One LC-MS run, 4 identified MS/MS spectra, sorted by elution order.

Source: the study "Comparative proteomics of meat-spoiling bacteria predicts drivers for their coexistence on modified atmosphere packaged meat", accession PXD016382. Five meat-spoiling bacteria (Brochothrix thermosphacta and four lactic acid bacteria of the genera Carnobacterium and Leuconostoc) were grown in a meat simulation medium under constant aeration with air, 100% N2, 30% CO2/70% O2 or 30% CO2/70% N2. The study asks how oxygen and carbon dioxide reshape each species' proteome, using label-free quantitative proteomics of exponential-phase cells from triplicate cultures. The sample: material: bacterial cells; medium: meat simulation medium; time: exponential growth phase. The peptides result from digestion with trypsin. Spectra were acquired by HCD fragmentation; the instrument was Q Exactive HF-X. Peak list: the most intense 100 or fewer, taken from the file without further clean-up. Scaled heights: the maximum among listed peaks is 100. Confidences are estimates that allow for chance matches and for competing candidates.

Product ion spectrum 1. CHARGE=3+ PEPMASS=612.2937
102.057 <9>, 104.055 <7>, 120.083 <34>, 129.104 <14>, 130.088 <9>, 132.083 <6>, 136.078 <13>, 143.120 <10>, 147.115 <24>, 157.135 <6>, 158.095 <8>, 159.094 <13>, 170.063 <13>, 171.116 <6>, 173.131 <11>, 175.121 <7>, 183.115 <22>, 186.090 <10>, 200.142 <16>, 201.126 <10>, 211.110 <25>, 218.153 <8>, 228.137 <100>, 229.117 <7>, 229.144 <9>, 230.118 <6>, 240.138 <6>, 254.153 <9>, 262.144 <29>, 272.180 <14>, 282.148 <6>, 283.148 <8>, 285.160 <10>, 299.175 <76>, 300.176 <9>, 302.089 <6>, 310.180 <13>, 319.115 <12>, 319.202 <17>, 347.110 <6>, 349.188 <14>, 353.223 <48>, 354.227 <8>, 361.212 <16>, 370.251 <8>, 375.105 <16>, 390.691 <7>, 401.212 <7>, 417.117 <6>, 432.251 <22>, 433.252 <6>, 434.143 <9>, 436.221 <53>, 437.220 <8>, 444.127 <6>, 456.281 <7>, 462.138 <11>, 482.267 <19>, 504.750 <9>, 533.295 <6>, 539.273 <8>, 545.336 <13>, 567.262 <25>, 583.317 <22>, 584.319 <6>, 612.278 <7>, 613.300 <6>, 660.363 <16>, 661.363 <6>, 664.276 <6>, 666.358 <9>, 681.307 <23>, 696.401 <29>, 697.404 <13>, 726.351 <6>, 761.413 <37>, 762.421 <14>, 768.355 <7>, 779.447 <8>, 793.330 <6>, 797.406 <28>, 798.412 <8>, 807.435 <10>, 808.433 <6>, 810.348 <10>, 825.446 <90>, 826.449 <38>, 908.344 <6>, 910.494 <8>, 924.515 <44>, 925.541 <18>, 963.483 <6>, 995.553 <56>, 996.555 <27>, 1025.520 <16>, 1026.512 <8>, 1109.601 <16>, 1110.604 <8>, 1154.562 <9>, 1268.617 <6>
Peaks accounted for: 175.121 is y1, 349.188 is y3, 436.221 is y4, 567.262 is y5, 681.307 is y6, 810.348 is y7, 768.355 is y13^2, 456.281 is b3, 797.406 is b6, 910.494 is b7, 1025.520 is b8, 1154.562 is b9, 1268.617 is b10, 158.095 is y1-17, 664.276 is y6-17, 793.330 is y7-17, 390.691 is b6-17^2, 504.750 is b8-17^2, 272.180 is a2, 102.057 is immonium E, 104.055 is immonium M, 159.094 is immonium W, 437.220 is y4 isotope, 798.412 is b6 isotope
Putative peptide: WIRPEDLDENMSSSR
Estimated probability: 99%
Runners-up: nothing close
PTMs: none
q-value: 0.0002

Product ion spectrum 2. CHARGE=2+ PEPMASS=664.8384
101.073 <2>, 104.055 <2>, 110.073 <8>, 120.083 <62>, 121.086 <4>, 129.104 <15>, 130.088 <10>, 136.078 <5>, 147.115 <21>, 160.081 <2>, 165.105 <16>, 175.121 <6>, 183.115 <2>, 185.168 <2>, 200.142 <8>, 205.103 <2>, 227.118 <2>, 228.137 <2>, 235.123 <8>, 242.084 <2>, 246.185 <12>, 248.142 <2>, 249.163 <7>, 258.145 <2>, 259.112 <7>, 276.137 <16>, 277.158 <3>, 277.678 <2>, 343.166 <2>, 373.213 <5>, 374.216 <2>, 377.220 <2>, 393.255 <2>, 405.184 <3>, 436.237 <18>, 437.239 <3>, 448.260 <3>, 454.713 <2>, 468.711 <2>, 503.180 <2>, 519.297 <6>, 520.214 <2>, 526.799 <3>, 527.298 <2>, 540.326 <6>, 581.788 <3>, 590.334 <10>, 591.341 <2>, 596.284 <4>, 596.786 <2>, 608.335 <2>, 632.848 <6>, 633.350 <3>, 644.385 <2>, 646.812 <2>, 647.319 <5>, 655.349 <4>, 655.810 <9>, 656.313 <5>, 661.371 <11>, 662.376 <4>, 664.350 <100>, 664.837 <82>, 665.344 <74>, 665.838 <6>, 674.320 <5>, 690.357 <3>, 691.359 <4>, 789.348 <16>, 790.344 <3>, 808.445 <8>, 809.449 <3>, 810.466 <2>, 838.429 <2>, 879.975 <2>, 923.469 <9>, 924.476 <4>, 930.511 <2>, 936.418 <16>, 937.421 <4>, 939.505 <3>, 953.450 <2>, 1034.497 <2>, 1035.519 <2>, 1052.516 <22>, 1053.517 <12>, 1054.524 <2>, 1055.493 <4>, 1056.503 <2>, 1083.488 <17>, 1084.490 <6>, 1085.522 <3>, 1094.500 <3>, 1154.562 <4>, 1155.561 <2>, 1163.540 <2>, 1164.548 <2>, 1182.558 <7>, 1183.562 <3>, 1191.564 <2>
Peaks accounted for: 147.115 is y1, 246.185 is y2, 393.255 is y3, 540.326 is y4, 655.349 is y5, 1085.522 is y9, 674.320 is b6, 789.348 is b7, 936.418 is b8, 468.711 is b8^2, 1083.488 is b9, 1182.558 is b10, 129.104 is y1-18, 130.088 is y1-17, 227.118 is b2-17, 1055.493 is a9, 1154.562 is a10, 664.837 is prec^2, 120.083 is immonium F, 121.086 is immonium F isotope, 665.344 is prec^2 isotope, 790.344 is b7 isotope, 937.421 is b8 isotope, 1056.503 is a9 isotope, 1084.490 is b9 isotope, 1155.561 is a10 isotope, 1183.562 is b10 isotope
Putative peptide: SRSEVDDFFVK
Estimated probability: 99%
Runners-up: nothing close
PTMs: none
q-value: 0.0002
Probably mixed in: FQEDFAAAATTR [z=2] - 175.121 is y1, 276.137 is b2, 377.220 is y3, 405.184 is b3, 448.260 is y4, 519.297 is y5, 520.214 is b4, 590.334 is y6, 661.371 is y7, 808.445 is y8, 923.469 is y9, 1052.516 is y10

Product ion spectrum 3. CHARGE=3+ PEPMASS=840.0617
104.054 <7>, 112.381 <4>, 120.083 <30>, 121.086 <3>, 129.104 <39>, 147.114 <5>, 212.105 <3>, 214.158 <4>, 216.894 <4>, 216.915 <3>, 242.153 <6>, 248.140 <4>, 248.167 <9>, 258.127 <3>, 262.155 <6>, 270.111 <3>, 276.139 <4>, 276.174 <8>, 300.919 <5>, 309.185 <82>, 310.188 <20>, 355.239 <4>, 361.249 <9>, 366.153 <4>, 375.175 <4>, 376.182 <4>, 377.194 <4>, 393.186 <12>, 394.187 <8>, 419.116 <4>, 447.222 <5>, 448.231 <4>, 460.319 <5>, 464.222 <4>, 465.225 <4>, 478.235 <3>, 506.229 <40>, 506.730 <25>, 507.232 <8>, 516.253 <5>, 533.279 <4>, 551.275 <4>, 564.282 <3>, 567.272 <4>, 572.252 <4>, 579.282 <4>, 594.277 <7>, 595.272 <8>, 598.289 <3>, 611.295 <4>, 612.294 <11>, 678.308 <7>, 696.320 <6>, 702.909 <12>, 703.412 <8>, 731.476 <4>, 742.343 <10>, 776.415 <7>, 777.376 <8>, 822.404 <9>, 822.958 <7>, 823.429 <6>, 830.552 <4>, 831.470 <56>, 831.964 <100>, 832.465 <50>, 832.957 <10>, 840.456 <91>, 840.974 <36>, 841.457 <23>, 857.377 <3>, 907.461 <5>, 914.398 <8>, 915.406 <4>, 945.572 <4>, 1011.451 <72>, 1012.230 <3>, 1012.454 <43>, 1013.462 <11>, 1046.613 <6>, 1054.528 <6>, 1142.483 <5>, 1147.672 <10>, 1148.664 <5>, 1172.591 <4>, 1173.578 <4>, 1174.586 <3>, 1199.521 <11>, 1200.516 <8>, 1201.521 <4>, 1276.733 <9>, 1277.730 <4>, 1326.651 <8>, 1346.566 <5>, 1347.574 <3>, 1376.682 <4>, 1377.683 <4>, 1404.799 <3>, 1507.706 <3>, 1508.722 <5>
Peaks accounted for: 262.155 is y2, 478.235 is y4, 579.282 is y5, 742.343 is y6, 857.377 is y7, 914.398 is y8, 1011.451 is y9, 506.229 is y9^2, 1142.483 is y10, 1199.521 is y11, 1346.566 is y12, 276.174 is b2, 551.275 is b11^2, 1172.591 is b12, 1376.682 is b14, 1507.706 is b15, 822.404 is b17-18^2, 270.111 is int. PGD, 598.289 is int. PNSGEL, 104.054 is immonium M, 120.083 is immonium F, 121.086 is immonium F isotope, 506.730 is y9^2 isotope, 507.232 is y9^2 2nd isotope, 915.406 is y8 isotope, 1012.454 is y9 isotope, 1013.462 is y9 2nd isotope, 1200.516 is y11 isotope, 1201.521 is y11 2nd isotope, 1347.574 is y12 isotope, 1377.683 is b14 isotope, 1508.722 is b15 isotope
Putative peptide: FKPNSGELGNGAFGMPGDYTSESR
Estimated probability: 99%
Runners-up: nothing close
PTMs: none
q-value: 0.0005
Probably mixed in: QFKETTDVTGLVLTK [z=2] - 147.114 is y1, 276.139 is b2, 361.249 is y3, 460.319 is y4, 533.279 is b4, 731.476 is y7, 945.572 is y9, 1147.672 is y11

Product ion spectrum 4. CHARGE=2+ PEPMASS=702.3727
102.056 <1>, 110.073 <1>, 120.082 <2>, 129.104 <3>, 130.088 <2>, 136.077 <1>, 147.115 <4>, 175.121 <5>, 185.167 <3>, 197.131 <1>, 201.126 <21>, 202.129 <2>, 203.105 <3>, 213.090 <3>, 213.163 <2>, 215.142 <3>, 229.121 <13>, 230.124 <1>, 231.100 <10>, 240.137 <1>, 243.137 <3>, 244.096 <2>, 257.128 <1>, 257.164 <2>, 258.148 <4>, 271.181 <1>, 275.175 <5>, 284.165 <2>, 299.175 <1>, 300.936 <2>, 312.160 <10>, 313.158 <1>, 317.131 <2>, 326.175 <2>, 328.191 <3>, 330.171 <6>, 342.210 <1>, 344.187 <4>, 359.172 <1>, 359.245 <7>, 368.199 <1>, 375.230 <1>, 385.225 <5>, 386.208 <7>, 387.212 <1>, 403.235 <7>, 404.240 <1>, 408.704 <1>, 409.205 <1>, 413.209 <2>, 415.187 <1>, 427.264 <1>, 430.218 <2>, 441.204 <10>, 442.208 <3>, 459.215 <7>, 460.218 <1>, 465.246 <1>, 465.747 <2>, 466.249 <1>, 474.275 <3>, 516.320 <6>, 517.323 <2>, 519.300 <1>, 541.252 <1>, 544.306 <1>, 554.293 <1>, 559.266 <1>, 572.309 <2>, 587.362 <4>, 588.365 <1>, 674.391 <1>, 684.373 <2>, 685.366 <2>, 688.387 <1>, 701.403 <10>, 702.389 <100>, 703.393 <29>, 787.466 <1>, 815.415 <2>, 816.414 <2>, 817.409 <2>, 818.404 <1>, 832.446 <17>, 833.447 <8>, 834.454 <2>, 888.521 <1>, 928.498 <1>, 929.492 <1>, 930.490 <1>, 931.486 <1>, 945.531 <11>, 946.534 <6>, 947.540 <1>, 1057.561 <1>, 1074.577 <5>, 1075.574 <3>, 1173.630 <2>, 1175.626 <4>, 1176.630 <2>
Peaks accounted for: 147.115 is y1, 275.175 is y2, 403.235 is y3, 516.320 is y4, 587.362 is y5, 832.446 is y7, 945.531 is y8, 1074.577 is y9, 1175.626 is y10, 229.121 is b2, 330.171 is b3, 459.215 is b4, 129.104 is y1-18, 130.088 is y1-17, 257.164 is y2-18, 258.148 is y2-17, 385.225 is y3-18, 386.208 is y3-17, 684.373 is y6-17, 815.415 is y7-17, 928.498 is y8-17, 312.160 is b3-18, 441.204 is b4-18, 554.293 is b5-18, 201.126 is a2, 197.131 is int. LT-18, 203.105 is int. TE-28, 213.090 is int. TE-18, 215.142 is int. LT, 231.100 is int. TE, 243.137 is int. EI, 257.128 is int. QQ, 299.175 is int. NAI, 317.131 is int. MNA, 326.175 is int. LTE-18, 344.187 is int. LTE, 430.218 is int. IMNA, 102.056 is immonium E, 202.129 is a2 isotope, 230.124 is b2 isotope, 387.212 is y3-17 isotope, 404.240 is y3 isotope, 442.208 is b4-18 isotope, 460.218 is b4 isotope, 517.323 is y4 isotope, 588.365 is y5 isotope, 816.414 is y7-17 isotope, 833.447 is y7 isotope, 834.454 is y7 2nd isotope, 946.534 is y8 isotope, 947.540 is y8 2nd isotope, 1075.574 is y9 isotope, 1176.630 is y10 isotope
Putative peptide: DLTEIMNAIQQK
Estimated probability: 99%
Runners-up: nothing close
PTMs: none
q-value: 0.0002